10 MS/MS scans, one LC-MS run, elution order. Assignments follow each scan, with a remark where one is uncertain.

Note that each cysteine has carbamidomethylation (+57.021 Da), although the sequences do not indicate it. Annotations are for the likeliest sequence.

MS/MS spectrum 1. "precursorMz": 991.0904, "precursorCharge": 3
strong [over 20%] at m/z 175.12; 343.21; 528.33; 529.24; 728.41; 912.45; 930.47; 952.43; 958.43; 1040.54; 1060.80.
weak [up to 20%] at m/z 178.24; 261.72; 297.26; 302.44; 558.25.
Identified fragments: no ion series assigned
Top hit: unassigned

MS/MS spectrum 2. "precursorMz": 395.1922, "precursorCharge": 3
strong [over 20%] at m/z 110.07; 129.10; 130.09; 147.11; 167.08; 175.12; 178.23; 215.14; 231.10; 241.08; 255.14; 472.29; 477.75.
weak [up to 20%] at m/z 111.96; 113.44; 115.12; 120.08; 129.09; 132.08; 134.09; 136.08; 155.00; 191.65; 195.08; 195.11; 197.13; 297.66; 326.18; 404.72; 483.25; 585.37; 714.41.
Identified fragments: no ion series assigned
Top hit: none found

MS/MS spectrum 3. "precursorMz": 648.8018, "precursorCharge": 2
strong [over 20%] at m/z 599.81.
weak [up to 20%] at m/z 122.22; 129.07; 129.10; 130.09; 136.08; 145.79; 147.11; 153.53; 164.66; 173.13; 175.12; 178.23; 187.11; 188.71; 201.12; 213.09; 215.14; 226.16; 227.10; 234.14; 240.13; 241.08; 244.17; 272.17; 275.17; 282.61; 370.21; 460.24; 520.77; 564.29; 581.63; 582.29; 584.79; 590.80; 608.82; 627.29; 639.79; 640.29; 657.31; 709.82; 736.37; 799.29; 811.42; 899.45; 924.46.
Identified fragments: no ion series assigned
Top hit: unassigned

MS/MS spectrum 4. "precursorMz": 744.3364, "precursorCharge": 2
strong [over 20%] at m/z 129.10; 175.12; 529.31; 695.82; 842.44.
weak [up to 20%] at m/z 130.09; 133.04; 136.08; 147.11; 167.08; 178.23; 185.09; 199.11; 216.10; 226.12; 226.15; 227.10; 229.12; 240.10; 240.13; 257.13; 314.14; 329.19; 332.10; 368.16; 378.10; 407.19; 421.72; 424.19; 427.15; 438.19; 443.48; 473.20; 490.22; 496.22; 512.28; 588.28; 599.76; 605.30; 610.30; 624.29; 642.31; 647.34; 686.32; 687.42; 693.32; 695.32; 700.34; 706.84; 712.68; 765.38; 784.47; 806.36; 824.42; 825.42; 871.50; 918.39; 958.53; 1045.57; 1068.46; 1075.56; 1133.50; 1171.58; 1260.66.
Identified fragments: no ion series assigned
Top hit: no reliable match

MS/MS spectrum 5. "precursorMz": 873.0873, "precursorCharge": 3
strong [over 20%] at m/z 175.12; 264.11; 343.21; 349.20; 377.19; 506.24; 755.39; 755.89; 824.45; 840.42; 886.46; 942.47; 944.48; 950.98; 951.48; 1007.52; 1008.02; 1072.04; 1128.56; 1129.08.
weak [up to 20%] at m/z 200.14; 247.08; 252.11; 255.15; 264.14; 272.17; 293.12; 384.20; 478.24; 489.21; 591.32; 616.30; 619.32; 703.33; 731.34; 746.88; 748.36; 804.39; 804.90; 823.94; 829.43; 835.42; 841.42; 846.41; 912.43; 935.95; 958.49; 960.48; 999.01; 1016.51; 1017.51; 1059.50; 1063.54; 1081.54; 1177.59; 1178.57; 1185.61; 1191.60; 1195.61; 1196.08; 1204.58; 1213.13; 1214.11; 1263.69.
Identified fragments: no ion series assigned
Top hit: unidentified

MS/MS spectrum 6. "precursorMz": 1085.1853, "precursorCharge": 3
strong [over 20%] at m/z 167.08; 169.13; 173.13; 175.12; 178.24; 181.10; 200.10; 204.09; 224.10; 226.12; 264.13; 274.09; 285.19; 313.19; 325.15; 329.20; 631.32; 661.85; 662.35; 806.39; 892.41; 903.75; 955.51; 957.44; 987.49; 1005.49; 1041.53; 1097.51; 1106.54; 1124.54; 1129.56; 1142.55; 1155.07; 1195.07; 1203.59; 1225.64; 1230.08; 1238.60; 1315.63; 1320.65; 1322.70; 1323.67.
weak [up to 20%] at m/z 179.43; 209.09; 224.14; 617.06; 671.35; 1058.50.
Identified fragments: no ion series assigned
Top hit: no reliable match

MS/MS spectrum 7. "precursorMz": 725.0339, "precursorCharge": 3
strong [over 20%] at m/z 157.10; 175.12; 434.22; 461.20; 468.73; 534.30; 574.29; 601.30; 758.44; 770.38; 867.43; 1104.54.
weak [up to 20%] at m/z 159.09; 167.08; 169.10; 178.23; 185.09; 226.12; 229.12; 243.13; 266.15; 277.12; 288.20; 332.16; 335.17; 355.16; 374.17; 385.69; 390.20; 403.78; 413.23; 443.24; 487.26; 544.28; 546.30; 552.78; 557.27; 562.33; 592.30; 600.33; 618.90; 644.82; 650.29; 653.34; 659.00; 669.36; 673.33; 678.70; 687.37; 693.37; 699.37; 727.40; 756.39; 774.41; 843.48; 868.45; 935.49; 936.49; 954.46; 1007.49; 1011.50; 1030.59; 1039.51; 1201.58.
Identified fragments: no ion series assigned
Top hit: no confident match

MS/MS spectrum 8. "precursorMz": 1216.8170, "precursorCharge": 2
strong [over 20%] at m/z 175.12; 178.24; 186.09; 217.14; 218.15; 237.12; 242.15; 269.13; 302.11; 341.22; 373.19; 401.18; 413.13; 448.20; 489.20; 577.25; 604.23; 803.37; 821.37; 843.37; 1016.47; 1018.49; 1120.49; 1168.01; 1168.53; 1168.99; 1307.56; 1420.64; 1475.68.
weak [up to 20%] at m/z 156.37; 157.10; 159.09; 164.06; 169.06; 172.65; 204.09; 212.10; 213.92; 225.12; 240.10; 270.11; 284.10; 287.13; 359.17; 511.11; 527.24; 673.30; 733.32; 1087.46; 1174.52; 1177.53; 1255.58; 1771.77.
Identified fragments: no ion series assigned
Top hit: unassigned

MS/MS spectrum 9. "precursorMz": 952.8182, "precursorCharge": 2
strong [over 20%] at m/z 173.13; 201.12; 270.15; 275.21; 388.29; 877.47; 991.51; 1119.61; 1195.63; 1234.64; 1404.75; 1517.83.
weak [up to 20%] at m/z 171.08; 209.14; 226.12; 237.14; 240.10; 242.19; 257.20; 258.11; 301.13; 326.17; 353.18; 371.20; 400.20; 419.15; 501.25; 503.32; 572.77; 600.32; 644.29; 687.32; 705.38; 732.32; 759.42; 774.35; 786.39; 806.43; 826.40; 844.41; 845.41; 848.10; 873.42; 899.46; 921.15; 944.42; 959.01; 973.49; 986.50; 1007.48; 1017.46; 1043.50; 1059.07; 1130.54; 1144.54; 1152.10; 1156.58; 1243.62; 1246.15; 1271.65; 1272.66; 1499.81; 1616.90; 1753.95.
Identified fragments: no ion series assigned
Top hit: unidentified

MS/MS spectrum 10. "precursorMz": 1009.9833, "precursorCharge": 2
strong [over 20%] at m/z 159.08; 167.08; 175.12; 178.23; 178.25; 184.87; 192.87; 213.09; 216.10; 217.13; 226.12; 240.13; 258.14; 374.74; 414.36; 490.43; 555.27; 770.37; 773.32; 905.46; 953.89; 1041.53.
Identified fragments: no ion series assigned
Top hit: none found

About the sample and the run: Source species: Mus musculus. The sample: strain: C57; material: sensorimotor cortex homogenate; treatment: alpha-synuclein preformed fibrils; time: 3 months post-injection; extract: phosphopeptide enrichment (PolyMAC). Peptides were produced with trypsin as the protease. The peptide ions were fragmented by HCD; the mass spectrometer was Orbitrap Fusion Lumos.